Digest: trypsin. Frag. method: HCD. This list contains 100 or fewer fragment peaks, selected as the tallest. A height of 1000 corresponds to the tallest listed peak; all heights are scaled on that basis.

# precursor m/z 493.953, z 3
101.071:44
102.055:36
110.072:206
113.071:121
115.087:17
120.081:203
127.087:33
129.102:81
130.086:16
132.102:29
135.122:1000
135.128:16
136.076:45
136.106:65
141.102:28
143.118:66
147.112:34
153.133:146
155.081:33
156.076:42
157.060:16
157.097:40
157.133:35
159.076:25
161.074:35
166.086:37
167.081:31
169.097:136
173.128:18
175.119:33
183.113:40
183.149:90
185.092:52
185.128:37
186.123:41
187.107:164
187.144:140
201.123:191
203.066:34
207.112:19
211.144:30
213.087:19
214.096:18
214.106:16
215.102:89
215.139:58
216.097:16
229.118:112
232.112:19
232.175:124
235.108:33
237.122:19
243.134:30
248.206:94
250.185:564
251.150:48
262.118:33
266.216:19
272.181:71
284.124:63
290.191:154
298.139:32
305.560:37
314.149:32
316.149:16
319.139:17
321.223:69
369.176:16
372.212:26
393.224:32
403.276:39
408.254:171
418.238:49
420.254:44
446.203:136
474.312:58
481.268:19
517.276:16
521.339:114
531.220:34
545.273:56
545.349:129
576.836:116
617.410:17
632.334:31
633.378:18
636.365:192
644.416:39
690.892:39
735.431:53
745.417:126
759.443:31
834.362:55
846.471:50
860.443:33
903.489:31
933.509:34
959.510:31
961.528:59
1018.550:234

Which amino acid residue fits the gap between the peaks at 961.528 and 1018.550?
Subtraction gives 57.022, which matches the residue mass of glycine (G) (57.021).

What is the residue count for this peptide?
14 residues.

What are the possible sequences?
VDLK(+6.02)GPEVDISAPK(+6.02) (99%)

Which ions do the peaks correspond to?
y1 (153.133) | y2 (250.185) | y3 (321.223) | y4 (408.254) | y5 (521.339) | y6 (636.365) | y7 (735.431) | y9 (961.528) | y9++ (481.268) | y10 (1018.550) | y11++ (576.836) | y12++ (633.378) | y13++ (690.892) | b2 (215.102) | b7 (745.417) | b9 (959.510) | y1-H2O (135.122) | y1-NH3 (136.106) | y2-H2O (232.175) | y8-H2O (846.471) | a2 (187.107) | internal GPE (284.124) | internal DIS-H2O (298.139) | internal DIS (316.149) | internal K(+6.02)GPE (418.238) | internal DLK(+6.02)G (420.254) | immonium E (102.055)

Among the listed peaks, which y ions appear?
y1, y2, y3, y4, y5, y6, y7, y9, y10, y11, y12 and y13.

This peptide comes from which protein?
AHNAK nucleoprotein (Ahnak, E9Q616), residues 3055 to 3068.

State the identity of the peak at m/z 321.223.
m/z 321.223 is labelled y3, which refers to the last 3 residues (APK), charge 1+.